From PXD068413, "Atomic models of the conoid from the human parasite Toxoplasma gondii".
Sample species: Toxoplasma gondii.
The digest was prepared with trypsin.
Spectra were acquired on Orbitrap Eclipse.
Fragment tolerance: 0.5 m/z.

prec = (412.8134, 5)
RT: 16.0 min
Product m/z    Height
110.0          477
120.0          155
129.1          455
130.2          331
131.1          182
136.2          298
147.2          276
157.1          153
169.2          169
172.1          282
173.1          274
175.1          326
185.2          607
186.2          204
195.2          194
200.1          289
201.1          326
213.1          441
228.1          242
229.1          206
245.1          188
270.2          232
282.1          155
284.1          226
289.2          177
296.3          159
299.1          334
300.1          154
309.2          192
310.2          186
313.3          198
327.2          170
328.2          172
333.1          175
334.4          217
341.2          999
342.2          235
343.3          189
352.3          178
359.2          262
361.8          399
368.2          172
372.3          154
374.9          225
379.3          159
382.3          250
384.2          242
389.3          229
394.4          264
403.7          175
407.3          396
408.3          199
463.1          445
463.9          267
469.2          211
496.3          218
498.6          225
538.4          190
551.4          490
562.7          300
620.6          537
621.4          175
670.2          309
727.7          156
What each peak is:
y1 +R	175.1
y3 +PS	359.2
y8(2+)	463.1
y9(2+) +A	498.6
y10(2+) +E	562.7
y11(2+) +D	620.6
y12(2+) +V	670.2
y13(2+) +D	727.7
b2 +RL	270.2
b3 +H	407.3
b6(2+) +LSD	361.8
y1-18	157.1
b3-18	389.3
a1	129.1
a3	379.3
H immonium	110.0
Hits:
  RLHLSDVDEAHRGQSPSR, 99%
Modifications: none; Calculated mass: 2059.0307 Da; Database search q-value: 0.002; Protein: Microtubule associated protein SPM1 (SPM1, S8F1Y1); Observed mass: 2059.031 Da; Order not shown by the fragments: R1-L2, L4-S5, H11-S15, P16-S17